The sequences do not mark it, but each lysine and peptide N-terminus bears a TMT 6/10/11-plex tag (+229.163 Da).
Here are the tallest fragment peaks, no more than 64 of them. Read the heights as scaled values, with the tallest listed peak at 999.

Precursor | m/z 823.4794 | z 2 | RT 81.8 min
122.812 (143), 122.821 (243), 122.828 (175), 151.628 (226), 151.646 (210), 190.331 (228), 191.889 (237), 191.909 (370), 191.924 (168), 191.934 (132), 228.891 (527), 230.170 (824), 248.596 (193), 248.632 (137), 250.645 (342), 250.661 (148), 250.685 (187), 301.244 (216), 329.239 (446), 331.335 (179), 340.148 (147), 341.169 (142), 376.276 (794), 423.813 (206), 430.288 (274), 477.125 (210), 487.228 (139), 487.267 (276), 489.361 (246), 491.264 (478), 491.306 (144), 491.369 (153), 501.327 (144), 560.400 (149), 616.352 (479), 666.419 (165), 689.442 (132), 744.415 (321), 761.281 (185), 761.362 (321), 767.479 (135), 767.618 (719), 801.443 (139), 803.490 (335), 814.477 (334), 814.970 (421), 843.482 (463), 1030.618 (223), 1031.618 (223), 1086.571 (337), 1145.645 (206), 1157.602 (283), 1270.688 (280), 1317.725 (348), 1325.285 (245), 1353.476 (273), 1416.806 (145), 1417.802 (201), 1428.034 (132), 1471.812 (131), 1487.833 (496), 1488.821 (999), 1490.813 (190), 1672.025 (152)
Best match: VTADQVNEAIK
Confidence: confident
Mods: only the fixed ones
Chemical formula: C66[13C]8H126N16[15N]2O23
Calculated mass: 1644.9452 Da
Precursor mass error: -0.6 ppm
Explained intensity: 42%
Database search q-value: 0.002
Protein: Glyceraldehyde-3-phosphate dehydrogenase (gap, A0A0E3CRJ7)
Position in protein: 258-268
Organism: Lacticaseibacillus rhamnosus
Precursor neutral mass: 1644.944 Da
Specificity: one end was not made by the enzyme
Marked peaks:
122.812 143 ?
122.821 243 ?
122.828 175 ?
151.628 226 ?
151.646 210 ?
190.331 228 ?
191.889 237 ?
191.909 370 ?
191.924 168 ?
191.934 132 ?
228.891 527 ?
230.170 824 cleaved tag
248.596 193 ?
248.632 137 ?
250.645 342 ?
250.661 148 ?
250.685 187 ?
301.244 216 a1
329.239 446 b1
331.335 179 ?
340.148 147 ?
341.169 142 ?
376.276 794 y1
423.813 206 ?
430.288 274 b2
477.125 210 ?
487.228 139 ?
487.267 276 ?
489.361 246 y2
491.264 478 ?
491.306 144 ?
491.369 153 ?
501.327 144 b3
560.400 149 y3
616.352 479 b4
666.419 165 ?
689.442 132 y4
744.415 321 b5
761.281 185 ?
761.362 321 ?
767.479 135 ?
767.618 719 ?
801.443 139 ?
803.490 335 y5
814.477 334 p-H2O(2+)
814.970 421 p-NH3(2+)
843.482 463 b6
1030.618 223 y7
1031.618 223 y7+i
1086.571 337 b8
1145.645 206 y8
1157.602 283 b9
1270.688 280 b10
1317.725 348 y10
1325.285 245 ?
1353.476 273 ?
1416.806 145 ?
1417.802 201 ?
1428.034 132 ?
1471.812 131 ?
1487.833 496 ?
1488.821 999 ?
1490.813 190 ?
1672.025 152 ?

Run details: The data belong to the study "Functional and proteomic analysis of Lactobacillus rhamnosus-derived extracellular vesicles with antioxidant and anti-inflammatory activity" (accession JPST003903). This sample is of Lacticaseibacillus rhamnosus origin. Proteins were cut into peptides with trypsin. Precursors were fragmented using HCD.